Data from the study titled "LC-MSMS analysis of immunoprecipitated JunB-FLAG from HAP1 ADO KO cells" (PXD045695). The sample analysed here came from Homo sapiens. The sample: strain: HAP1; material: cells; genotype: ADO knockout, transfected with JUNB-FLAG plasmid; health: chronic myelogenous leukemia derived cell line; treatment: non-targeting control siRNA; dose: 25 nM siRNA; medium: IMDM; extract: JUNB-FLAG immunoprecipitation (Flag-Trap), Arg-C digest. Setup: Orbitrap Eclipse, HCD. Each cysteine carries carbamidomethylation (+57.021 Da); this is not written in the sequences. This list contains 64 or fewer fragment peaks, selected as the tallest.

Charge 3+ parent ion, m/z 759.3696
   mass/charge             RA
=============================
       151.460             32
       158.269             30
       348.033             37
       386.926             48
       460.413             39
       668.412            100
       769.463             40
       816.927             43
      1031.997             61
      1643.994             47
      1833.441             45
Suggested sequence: VNEWDSRTEDFQTPSPVLR (60%); or anything else (40%)
Peak annotations: [(668.412, "y6"), (769.463, "y7"), (816.927, "y14^2"), (1031.997, "y17^2")]